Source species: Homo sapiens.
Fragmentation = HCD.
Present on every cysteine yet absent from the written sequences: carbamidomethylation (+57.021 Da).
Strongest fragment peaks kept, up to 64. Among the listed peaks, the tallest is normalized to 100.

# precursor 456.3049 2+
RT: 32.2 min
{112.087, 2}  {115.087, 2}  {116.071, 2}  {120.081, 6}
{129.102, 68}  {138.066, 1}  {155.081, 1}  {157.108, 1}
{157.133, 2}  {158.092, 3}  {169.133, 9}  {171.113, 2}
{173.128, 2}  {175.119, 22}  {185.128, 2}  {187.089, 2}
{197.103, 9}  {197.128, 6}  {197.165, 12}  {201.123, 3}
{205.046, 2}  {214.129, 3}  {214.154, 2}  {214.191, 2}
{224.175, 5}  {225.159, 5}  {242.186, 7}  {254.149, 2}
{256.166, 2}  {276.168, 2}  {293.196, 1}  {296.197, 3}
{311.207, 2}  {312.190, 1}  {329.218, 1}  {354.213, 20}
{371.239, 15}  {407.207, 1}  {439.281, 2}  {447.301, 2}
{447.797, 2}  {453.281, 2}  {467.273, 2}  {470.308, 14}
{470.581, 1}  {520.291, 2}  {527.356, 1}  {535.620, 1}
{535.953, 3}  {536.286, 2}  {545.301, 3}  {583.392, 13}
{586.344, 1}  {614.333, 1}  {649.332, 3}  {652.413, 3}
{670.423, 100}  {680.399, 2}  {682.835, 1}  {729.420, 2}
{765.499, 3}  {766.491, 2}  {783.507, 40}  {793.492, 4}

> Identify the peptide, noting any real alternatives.
KLSIVPVR - near certain, 99%

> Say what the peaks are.
175.119 (y1) | 371.239 (y3) | 470.308 (y4) | 583.392 (y5) | 670.423 (y6) | 783.507 (y7) | 242.186 (b2) | 329.218 (b3) | 157.108 (y1-H2O) | 158.092 (y1-NH3) | 354.213 (y3-NH3) | 453.281 (y4-NH3) | 652.413 (y6-H2O) | 765.499 (y7-H2O) | 224.175 (b2-H2O) | 225.159 (b2-NH3) | 311.207 (b3-H2O) | 312.190 (b3-NH3) | 214.191 (a2) | 447.301 (precursor-H2O²⁺) | 169.133 (VP-CO internal) | 173.128 (LS-CO internal) | 197.128 (VP internal) | 201.123 (LS internal) | 296.197 (VPV internal) | 112.087 (R-NH3 immonium)

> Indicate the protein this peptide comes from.
Small ribosomal subunit protein uS5 (RPS2, P15880), residues 159 to 166.

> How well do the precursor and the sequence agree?
The calculated value is m/z 456.3055, and the resulting error is -1.2 ppm.

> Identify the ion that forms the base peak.
The peak at m/z 670.423 is y6: the last 6 residues (SIVPVR), charge 1+.